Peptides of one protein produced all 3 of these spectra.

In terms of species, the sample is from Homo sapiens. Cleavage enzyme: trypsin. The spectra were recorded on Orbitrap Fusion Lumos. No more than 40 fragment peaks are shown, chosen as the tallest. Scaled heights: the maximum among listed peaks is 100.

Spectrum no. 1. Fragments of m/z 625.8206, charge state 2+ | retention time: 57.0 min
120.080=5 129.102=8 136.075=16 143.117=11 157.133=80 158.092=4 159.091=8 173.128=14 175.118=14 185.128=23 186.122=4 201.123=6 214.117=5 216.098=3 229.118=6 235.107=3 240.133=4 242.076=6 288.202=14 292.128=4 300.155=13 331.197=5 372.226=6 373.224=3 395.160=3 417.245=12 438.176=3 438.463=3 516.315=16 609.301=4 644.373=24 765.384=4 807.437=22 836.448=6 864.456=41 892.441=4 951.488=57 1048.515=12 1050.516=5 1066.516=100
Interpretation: ALDSGYQVELR (confidence 99%)
Fragment ions: 175.118 = y1, 288.202 = y2, 417.245 = y3, 516.315 = y4, 644.373 = y5, 807.437 = y6, 864.456 = y7, 951.488 = y8, 1066.516 = y9, 185.128 = b2, 300.155 = b3, 158.092 = y1-NH3, 1048.515 = y9-H2O, 157.133 = a2, 201.123 = LD-CO internal, 229.118 = LD internal, 292.128 = YQ internal, 136.075 = Imm-Y

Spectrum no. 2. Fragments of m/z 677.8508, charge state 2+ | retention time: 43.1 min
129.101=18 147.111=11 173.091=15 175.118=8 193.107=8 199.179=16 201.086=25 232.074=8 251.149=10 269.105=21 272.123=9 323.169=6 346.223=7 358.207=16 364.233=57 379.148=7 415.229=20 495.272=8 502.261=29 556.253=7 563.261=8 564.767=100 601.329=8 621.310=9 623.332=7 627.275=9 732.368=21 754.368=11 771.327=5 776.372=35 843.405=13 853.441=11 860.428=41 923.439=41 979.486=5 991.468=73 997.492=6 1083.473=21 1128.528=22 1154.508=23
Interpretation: LLHMQMVSGPNK (confidence 99%)
Fragment ions: 147.111 = y1, 358.207 = y3, 415.229 = y4, 502.261 = y5, 601.329 = y6, 732.368 = y7, 860.428 = y8, 991.468 = y9, 1128.528 = y10, 564.767 = y10++, 621.310 = y11++, 364.233 = b3, 495.272 = b4, 623.332 = b5, 754.368 = b6, 853.441 = b7, 997.492 = b9, 129.101 = y1-H2O, 843.405 = y8-NH3, 556.253 = y10-NH3++, 346.223 = b3-H2O, 923.439 = b8-NH3, 979.486 = b9-H2O, 199.179 = a2, 251.149 = LH internal, 269.105 = HM internal
Apparently also in the isolation window: AEAC(+57.02)FVNC(+57.02)VER/2 at m/z 677.80, with 175.118 = y1, 201.086 = b2, 272.123 = b3, 563.261 = y4, 776.372 = y6, 1083.473 = y8, 1154.508 = y9

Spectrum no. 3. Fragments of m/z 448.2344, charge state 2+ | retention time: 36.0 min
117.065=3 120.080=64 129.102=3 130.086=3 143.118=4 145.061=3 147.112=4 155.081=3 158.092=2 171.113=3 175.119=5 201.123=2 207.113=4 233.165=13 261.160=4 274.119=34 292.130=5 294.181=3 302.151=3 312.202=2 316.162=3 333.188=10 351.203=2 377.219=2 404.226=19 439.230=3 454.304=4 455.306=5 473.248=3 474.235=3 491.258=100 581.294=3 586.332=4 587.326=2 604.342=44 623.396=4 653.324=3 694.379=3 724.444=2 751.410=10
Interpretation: GSFLSAGTR (confidence 99%)
Fragment ions: 175.119 = y1, 333.188 = y3, 404.226 = y4, 491.258 = y5, 604.342 = y6, 751.410 = y7, 145.061 = b2, 292.130 = b3, 158.092 = y1-NH3, 316.162 = y3-NH3, 473.248 = y5-H2O, 586.332 = y6-H2O, 274.119 = b3-H2O, 474.235 = b5-H2O, 117.065 = a2, 439.230 = p-H2O++, 201.123 = LS internal, 233.165 = FL-CO internal, 261.160 = FL internal, 120.080 = Imm-F

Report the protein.
Retinal guanylyl cyclase 1 (GUCY2D, Q02846).

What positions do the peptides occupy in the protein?
GSFLSAGTR (425-433), LLHMQMVSGPNK (491-502), ALDSGYQVELR (1030-1040).

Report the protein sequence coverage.
32 of 1103 residues covered (3%).